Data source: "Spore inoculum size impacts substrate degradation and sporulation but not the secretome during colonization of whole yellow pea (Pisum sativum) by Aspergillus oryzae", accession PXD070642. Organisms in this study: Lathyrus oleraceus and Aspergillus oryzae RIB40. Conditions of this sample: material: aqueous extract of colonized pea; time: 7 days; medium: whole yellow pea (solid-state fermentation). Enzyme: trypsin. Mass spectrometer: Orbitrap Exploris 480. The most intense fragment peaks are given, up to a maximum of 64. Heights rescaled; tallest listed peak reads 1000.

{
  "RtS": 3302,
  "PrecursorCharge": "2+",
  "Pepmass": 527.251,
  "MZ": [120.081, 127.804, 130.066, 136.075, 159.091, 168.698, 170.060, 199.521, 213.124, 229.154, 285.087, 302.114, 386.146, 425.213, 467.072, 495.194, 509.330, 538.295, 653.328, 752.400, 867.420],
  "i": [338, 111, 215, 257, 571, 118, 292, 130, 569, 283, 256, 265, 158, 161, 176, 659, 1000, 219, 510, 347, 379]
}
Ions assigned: 159.091 is W immonium, 653.328 is y5, 867.420 is y7, 752.400 is y6, 302.114 is b2, 136.075 is Y immonium, 538.295 is y4, 425.213 is y3
Leading candidate: WDVDLYSR (confidence 99%)
PTMs: none
Molecular formula: C48H68N12O15
Theoretical neutral mass: 1052.4927 Da
Intensity explained: 39%
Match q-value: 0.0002
From protein: 1,3-beta-glucanosyltransferase (AO090001000635, Q2UMT1)
Location: 112-119
Species: Aspergillus oryzae
Measured neutral mass: 1052.487 Da